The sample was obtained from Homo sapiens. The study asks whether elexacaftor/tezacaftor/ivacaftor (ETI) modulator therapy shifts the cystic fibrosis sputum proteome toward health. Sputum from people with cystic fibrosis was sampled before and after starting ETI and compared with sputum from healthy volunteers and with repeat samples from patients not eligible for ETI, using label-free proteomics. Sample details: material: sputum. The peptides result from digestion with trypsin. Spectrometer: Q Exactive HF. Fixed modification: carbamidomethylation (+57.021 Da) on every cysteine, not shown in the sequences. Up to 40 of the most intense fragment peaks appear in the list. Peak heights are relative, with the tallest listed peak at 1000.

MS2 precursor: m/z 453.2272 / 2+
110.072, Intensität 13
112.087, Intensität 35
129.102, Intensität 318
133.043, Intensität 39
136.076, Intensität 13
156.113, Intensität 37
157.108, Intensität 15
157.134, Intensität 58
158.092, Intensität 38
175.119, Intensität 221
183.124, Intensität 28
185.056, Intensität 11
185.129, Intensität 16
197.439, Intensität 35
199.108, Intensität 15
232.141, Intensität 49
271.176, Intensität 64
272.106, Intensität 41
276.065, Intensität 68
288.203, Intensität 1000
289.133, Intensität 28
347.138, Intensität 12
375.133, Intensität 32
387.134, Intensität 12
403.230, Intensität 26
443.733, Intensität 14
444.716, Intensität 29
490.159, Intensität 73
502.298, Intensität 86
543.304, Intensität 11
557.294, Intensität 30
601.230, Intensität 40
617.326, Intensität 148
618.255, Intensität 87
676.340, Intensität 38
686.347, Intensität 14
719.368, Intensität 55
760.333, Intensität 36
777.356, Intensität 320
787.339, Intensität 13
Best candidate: KCDVDIR
Reliability: near certain, 99%
Modifications: only the fixed ones; Molecular formula: C36H64N12O13S; Theoretical neutral mass: 904.4437 Da; Cleavages seen: 6 of 6; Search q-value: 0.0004; Residues whose order the peaks leave open: none
Identified fragments: 112.09 is immonium R-17; 133.04 is immonium C(cam); 157.11 is y1-18; 158.09 is y1-17; 175.12 is y1; 271.18 is y2-17; 272.11 is b2-17; 276.07 is internal-CD; 288.20 is y2; 289.13 is b2; 375.13 is internal-CDV; 387.13 is b3-17; 403.23 is y3; 444.72 is prec-17^2+; 490.16 is internal-CDVD; 502.30 is y4; 601.23 is b5-17; 617.33 is y5; 618.26 is b5; 760.33 is y6-17; 777.36 is y6